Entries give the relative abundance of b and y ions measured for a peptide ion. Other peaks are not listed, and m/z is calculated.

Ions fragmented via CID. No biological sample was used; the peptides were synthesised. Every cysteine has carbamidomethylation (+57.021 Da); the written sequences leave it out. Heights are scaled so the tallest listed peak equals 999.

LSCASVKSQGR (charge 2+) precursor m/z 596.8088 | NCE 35
[
175.119(17) = y1
201.123(29) = b2
232.140(51) = y2
337.701(7) = y6^2+
360.199(81) = y3
361.154(68) = b3
381.217(45) = y7^2+
416.735(61) = y8^2+
417.213(61) = b8^2+
432.191(58) = b4
447.231(704) = y4
481.242(15) = b9^2+
496.751(999) = y9^2+
519.223(50) = b5
540.267(707) = y10^2+
575.326(648) = y5
618.292(68) = b6
674.394(277) = y6
746.387(48) = b7
761.426(581) = y7
832.464(311) = y8
833.419(163) = b8
961.477(25) = b9
992.494(115) = y9
1018.499(29) = b10
1079.526(16) = y10
]

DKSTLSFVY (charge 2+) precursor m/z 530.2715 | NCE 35
[
182.081(351) = y1
244.129(50) = b2
273.150(1) = b5^2+
281.150(144) = y2
331.161(10) = b3
390.200(25) = b7^2+
428.218(105) = y3
432.209(44) = b4
439.735(430) = b8^2+
515.250(265) = y4
545.293(254) = b5
628.334(39) = y5
632.325(143) = b6
729.382(13) = y6
779.393(270) = b7
816.414(91) = y7
878.462(999) = b8
]

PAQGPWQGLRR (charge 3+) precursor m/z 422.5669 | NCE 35
[
166.114(3) = y2^2+
169.097(119) = b2
175.119(16) = y1
222.656(1) = y3^2+
251.166(8) = y4^2+
297.156(113) = b3
315.196(13) = y5^2+
331.220(3) = y2
354.177(19) = b4
408.235(6) = y6^2+
444.304(10) = y3
451.230(5) = b5
456.762(142) = y7^2+
485.272(599) = y8^2+
501.326(14) = y4
546.291(22) = b10^2+
549.302(935) = y9^2+
584.820(999) = y10^2+
629.384(2) = y5
637.309(4) = b6
765.368(2) = b7
815.464(1) = y6
822.389(1) = b8
935.473(1) = b9
]